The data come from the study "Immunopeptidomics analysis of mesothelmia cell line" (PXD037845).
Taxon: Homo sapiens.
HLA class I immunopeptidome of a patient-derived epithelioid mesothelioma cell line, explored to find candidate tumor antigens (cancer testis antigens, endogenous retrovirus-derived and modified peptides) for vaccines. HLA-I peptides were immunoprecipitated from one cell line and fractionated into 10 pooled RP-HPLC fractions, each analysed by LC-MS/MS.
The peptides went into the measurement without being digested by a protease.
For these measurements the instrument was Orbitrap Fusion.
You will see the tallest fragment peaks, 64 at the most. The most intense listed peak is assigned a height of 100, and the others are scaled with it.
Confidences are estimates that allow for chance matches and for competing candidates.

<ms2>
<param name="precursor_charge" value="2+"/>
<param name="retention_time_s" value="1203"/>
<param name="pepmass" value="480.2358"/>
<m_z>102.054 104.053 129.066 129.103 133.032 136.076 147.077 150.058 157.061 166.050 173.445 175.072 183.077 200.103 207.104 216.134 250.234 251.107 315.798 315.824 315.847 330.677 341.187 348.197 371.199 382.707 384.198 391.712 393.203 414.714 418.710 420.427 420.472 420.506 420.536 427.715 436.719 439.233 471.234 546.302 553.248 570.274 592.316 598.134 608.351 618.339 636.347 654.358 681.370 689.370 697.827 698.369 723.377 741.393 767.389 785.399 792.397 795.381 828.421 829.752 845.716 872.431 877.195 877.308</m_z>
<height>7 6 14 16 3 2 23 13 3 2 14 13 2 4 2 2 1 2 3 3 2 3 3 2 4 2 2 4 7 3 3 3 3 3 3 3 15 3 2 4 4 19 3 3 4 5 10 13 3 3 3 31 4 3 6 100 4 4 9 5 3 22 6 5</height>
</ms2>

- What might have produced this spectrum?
  SSSKRYTM
How sure: 0.99

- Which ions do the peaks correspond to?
  104.053 [M immonium]; 136.076 [Y immonium]; 147.077 [a2]; 150.058 [y1]; 157.061 [b2-H2O]; 175.072 [b2]; 216.134 [internal SK]; 251.107 [y2]; 384.198 [y6-H2O++]; 393.203 [y6++]; 427.715 [y7-H2O++]; 436.719 [y7++]; 471.234 [precursor-H2O++]; 546.302 [b5]; 553.248 [y4-NH3]; 570.274 [y4]; 698.369 [y5]; 767.389 [y6-H2O]; 785.399 [y6]; 792.397 [b7-H2O]; 872.431 [y7]

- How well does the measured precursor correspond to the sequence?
  +2.9 ppm, based on a calculated m/z of 480.2344.